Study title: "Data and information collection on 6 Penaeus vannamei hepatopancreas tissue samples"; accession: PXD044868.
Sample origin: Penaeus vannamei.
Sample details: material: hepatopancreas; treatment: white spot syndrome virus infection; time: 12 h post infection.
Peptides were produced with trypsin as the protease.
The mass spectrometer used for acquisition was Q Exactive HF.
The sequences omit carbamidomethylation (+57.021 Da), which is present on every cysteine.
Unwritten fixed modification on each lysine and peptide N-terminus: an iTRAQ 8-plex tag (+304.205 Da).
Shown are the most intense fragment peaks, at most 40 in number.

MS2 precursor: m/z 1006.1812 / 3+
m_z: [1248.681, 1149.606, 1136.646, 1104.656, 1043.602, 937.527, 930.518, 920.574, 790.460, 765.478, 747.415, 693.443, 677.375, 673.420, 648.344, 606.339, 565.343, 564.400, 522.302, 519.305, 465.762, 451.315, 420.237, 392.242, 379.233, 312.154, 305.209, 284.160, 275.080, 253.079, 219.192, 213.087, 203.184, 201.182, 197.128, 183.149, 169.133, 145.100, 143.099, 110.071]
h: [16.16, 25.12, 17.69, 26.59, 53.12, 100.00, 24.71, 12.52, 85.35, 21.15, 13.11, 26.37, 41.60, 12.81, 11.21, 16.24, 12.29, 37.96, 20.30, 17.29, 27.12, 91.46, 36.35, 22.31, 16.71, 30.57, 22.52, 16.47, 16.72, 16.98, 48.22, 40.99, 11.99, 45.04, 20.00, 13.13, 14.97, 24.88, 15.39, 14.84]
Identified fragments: {"y1 +K": 451.315, "y2 +L": 564.400, "y3 +E": 693.443, "y5 +NL": 920.574, "y7 +TD": 1136.646, "b1 +D": 420.237, "b2 +V": 519.305, "b3 +S": 606.339, "b4 +A": 677.375, "b5 +L": 790.460, "b6 +F": 937.527, "b8 +PD": 1149.606, "b9 +V": 1248.681, "a1": 392.242, "int. PD": 213.087, "int. NC": 275.080, "int. PDV": 312.154}
Peptide: DVSALFPDVVNCMQTDNLELK, probability 90%
Mods: only the fixed ones
Elemental formula: C117[13C]14H214N32[15N]2O42S2
Theoretical neutral mass: 3015.5507 Da
Mass error: -9.6 ppm
Matched intensity: 56%
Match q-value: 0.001
Protein match: AP complex subunit beta (C7M84_024422, A0A3R7PTT3)
Order taken from the database: P7-D8, V10-Q14, T15-D16, N17-L18